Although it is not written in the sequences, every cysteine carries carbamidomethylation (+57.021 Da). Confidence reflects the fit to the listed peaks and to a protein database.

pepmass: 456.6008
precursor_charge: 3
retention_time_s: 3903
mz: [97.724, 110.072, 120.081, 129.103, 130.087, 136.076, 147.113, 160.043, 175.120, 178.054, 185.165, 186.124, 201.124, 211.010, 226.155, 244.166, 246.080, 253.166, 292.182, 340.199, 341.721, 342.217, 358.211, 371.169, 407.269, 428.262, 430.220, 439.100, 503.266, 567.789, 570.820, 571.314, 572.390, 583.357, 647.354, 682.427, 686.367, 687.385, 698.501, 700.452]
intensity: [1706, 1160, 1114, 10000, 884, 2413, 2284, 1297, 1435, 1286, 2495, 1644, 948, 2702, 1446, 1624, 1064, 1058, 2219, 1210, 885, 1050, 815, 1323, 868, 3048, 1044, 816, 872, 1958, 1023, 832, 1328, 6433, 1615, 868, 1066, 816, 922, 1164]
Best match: VKETVEVPKNPK
Posterior probability: 99%
Modifications: none
Formula: C61H106N16O19
Calculated monoisotopic mass: 1366.7820 Da
Mass error: -1.1 ppm
Observed mass: 1366.781 Da
Assignments:
y1-18 129.103
y1-17 130.087
y1 147.113
y2-18 226.155
y2 244.166
y5^2+ 292.182
y3-18 340.199
y6^2+ 341.721
y3 358.211
y10^2+ 570.820
y5 583.357
y6 682.427
b6 686.367

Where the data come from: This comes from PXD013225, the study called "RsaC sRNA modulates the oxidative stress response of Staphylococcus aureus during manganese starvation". Sampled organism(s): Staphylococcus aureus. The study examines how the atypical small RNA RsaC of Staphylococcus aureus controls the oxidative stress response, manganese import and nutritional immunity. Label-free proteomics compared cytoplasmic proteins of tested strains grown for 6 h in BHI or in manganese-depleted (chelex-treated) BHI with or without added MnCl2. Sample details: material: cytoplasmic proteins; method: label-free nanoLC-MS/MS. Cleaved with trypsin.